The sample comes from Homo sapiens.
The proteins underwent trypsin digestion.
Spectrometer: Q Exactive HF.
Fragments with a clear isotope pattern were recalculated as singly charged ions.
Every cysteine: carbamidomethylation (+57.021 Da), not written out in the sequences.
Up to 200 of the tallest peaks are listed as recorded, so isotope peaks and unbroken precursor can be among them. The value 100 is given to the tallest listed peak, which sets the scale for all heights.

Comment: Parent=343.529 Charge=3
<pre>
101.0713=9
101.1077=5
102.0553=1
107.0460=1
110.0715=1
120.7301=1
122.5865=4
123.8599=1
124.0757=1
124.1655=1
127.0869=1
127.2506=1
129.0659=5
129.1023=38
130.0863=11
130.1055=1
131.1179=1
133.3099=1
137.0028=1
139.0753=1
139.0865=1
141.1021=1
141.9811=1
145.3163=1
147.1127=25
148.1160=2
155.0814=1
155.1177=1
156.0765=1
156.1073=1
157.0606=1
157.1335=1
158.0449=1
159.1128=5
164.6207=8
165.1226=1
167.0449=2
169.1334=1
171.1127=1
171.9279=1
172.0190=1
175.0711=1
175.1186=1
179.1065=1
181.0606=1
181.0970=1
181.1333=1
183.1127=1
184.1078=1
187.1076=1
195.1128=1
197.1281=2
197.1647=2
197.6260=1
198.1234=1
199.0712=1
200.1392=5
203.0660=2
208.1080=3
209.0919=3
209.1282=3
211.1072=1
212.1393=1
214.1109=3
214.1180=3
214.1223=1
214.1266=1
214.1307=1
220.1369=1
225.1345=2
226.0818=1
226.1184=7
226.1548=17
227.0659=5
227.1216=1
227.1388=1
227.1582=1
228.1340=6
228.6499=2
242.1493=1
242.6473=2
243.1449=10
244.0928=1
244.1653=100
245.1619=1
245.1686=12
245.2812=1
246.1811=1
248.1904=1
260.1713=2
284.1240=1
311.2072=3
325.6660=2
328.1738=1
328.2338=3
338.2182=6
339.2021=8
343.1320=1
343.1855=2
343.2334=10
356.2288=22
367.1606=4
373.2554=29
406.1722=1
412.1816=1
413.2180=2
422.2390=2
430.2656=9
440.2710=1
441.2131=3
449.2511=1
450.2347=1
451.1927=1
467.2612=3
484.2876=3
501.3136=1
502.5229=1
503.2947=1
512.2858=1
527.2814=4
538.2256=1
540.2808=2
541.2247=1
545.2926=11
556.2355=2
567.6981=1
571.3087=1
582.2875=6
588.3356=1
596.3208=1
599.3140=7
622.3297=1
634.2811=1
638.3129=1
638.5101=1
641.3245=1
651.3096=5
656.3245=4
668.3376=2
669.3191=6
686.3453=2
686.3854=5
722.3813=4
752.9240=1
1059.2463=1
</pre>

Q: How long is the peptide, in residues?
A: Residue count: 9.

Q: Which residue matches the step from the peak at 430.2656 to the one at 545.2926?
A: Gap: 115.0270 | Match: aspartate (D) | Residue mass: 115.0269

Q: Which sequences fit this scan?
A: KNIQDSVPK [99%]

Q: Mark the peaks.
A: 244.17 = y2+; 129.10 = y1-H2O+; 147.11 = y1+; 356.23 = b3+; 226.15 = y2-H2O+; 245.17 = y2+ 13C; 130.09 = y1-NH3+; 545.29 = y5+; 243.14 = b2+; 101.07 = Q immonium; 430.27 = y4+; 339.20 = b3-NH3+; 226.12 = b2-NH3+; 599.31 = b5+; 338.22 = b3-H2O+; 582.29 = b5-NH3+; 669.32 = b6-NH3+; 228.13 = int(NI); 101.11 = a1+; 159.11 = int(SV-CO); 200.14 = int(NI-CO); 656.32 = y6-NH3+; 122.59 = y2++; 527.28 = y5-H2O+; 484.29 = b4+; 328.23 = a3+; 467.26 = b4-NH3+; 668.34 = b6-H2O+; 225.13 = b2-H2O+; 686.35 = b6+; 203.07 = int(DS); 197.13 = int(VP); 148.12 = y1+ 13C; 242.65 = b4++; 187.11 = int(SV); 169.13 = int(VP-CO); 328.17 = y6-H2O++; 242.15 = int(IQ); 227.14 = y2-NH3+; 244.09 = int(QD); 130.11 = y1-H2O+ 13C; 175.07 = int(DS-CO); 227.12 = b2-NH3+ 13C

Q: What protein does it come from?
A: Dynamin-1-like protein (DNM1L, O00429), residues 660 to 668.

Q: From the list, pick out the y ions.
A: y1, y2, y4 and y5.